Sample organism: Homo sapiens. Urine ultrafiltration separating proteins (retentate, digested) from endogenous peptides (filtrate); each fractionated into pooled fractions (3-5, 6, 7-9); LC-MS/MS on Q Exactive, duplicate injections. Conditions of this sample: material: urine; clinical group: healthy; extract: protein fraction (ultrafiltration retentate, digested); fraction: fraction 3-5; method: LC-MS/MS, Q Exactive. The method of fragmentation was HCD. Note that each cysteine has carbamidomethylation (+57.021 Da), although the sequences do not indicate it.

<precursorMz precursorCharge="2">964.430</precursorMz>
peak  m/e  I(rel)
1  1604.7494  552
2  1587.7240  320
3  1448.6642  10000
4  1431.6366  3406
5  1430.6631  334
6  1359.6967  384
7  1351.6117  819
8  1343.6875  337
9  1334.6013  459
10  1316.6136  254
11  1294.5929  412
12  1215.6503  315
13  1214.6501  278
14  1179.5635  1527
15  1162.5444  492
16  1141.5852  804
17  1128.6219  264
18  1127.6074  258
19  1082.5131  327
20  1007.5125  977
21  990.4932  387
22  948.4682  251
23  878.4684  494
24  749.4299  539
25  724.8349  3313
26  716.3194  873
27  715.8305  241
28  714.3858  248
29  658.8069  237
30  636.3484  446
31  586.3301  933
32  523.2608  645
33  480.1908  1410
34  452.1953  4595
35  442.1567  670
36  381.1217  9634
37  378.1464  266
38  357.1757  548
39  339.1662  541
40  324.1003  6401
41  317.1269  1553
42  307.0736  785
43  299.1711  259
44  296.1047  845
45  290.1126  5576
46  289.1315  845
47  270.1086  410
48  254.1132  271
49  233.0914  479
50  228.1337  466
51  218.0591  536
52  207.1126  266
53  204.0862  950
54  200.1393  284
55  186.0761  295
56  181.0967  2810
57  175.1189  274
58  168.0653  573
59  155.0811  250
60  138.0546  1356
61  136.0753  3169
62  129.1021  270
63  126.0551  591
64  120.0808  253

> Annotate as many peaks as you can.
- y4, 523.2608
- y5 +L, 636.3484
- y6 +L, 749.4299
- y7 +E, 878.4684
- y8 +E, 1007.5125
- y10 +GD, 1179.5635
- y11 +D, 1294.5929
- y12 +G, 1351.6117
- y13 +P, 1448.6642
- y13++, 724.8349
- y15 +GV, 1604.7494
- b2 +YC, 324.1003
- b3 +G, 381.1217
- b4 +V, 480.1908
- y8-NH3, 990.4932
- y10-NH3, 1162.5444
- y13-H2O, 1430.6631
- y13-NH3, 1431.6366
- y13-H2O++, 715.8305
- y13-NH3++, 716.3194
- y15-NH3, 1587.7240
- a2, 296.1047
- a4, 452.1953
- int(PG), 155.0811
- int(CG), 218.0591
- int(PGD), 270.1086
- int(CGV), 317.1269
- int(PGDGD), 442.1567
- imm(F), 120.0808
- imm(Y), 136.0753

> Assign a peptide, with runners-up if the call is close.
* YCGVPGDGDEELLRFSN: firm

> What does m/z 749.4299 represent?
Identity of m/z 749.4299: y6 - the last 6 residues (LLRFSN), charge 1+.

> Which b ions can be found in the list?
b2, b3 and b4.

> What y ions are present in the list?
y4, y5, y6, y7, y8, y10, y11, y12, y13 and y15.